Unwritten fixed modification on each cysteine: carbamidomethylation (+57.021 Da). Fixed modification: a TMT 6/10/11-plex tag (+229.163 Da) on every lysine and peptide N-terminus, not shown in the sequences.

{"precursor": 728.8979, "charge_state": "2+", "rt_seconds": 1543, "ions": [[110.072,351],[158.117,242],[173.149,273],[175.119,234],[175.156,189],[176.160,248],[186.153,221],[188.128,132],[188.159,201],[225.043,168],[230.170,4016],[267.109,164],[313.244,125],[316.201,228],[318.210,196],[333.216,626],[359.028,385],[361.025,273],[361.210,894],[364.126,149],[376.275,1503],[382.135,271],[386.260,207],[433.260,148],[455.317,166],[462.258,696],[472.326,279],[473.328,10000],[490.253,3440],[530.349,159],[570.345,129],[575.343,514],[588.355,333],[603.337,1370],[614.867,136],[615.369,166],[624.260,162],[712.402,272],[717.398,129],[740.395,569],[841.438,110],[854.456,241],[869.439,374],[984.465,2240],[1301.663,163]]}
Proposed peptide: MEIHEDPK (99%)
Modified residues: only the fixed ones
Formula: C58[13C]8H107N13[15N]2O19S
Calculated monoisotopic mass: 1455.7797 Da
Error: +1.0 ppm
Explained intensity: 86%
Bonds covered: 7 of 7
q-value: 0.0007
From protein: Myosin-binding protein C, fast-type (Mybpc2, Q5XKE0)
Location: 1081-1088
Species: Mus musculus
Stretches of unproven order: none
Fragment assignments:
ion	m/z
H immonium	110.072
intact tag	230.170
int(HE)	267.109
a1	333.216
b1	361.210
int(HED-H2O)	364.126
y1	376.275
int(HED)	382.135
y2-H2O	455.317
a2	462.258
y2	473.328
b2	490.253
y3-H2O	570.345
a3	575.343
y3	588.355
b3	603.337
a4	712.402
y4	717.398
b4	740.395
a5	841.438
y5	854.456
b5	869.439
b6	984.465

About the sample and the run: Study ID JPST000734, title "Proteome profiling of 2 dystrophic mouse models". The material is from Mus musculus. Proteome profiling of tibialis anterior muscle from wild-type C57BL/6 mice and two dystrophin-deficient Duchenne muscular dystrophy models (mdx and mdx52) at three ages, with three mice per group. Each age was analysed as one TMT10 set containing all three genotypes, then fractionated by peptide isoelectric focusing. Sample conditions: strain: C57BL/6 background; material: tibialis anterior muscle; health: mixed: healthy and Duchenne muscular dystrophy models; multiplexed genotypes: wild type, mdx, mdx52 (3 mice each); fraction: IEF fraction 50. Digestion enzyme: trypsin. Instrument = Q Exactive; fragmentation = HCD.